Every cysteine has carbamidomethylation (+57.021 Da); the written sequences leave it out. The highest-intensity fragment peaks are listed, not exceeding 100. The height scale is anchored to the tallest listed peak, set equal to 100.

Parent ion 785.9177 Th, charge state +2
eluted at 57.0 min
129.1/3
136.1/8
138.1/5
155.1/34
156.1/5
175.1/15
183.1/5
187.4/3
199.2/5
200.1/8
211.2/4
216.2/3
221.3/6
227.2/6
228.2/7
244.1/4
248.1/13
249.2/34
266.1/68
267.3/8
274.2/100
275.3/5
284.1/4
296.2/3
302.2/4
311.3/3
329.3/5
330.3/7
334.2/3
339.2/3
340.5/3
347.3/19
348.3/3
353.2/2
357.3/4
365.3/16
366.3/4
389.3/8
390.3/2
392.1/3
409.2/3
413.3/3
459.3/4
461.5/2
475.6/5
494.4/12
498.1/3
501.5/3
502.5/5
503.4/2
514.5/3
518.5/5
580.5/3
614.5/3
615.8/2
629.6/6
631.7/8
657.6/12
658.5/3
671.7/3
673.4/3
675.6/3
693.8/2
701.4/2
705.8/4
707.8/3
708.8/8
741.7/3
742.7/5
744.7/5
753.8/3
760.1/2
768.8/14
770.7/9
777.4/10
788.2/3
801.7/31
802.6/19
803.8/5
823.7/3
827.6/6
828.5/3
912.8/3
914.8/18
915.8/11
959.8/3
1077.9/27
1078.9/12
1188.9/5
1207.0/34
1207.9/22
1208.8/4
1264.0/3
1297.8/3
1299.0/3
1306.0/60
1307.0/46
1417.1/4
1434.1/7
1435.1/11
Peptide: HQVEYLGLLEN[Deamidated]VR - very strong
Modifications: deamidation on N11 | Elemental formula: C70H111N19O22 | Intensity explained: 69% | Protein match: Unconventional myosin-Id (MYO1D, A0A0B8RTG1) | Protein's organism: Sus scrofa | Precursor neutral mass: 1569.821 Da | Residues whose order the peaks leave open: none
Assignments:
175.1  y_1
248.1  b_2-H2O
249.2  b_2-NH3
266.1  b_2
274.2  y_2
347.3  b_3-H2O
365.3  b_3
366.3  b_3 13C
389.3  y_3
390.3  y_3 13C
494.4  b_4
501.5  y_4-NH3
518.5  y_4
614.5  y_5-NH3
629.6  a_5
631.7  y_5
657.6  b_5
658.5  b_5 13C
744.7  y_6
770.7  b_6
777.4  p-H2O++
801.7  y_7
802.6  y_7 13C
827.6  b_7
828.5  b_7 13C
914.8  y_8
915.8  y_8 13C
1077.9  y_9
1078.9  y_9 13C
1188.9  y_10-H2O
1207.0  y_10
1207.9  y_10 13C
1297.8  b_11
1306.0  y_11
1307.0  y_11 13C
1434.1  y_12

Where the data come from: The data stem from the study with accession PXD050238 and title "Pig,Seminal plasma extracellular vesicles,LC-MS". The sample is from Sus scrofa domesticus. Experimental condition: strain: Yorkshire; material: seminal plasma extracellular vesicles; extract: ultracentrifugation-isolated vesicles, urea lysis, FASP trypsin digest. Proteins were cut into peptides with trypsin. Instrument: Orbitrap Fusion (fragmentation by HCD). Fragment masses are of low resolution, good to about 0.5 m/z.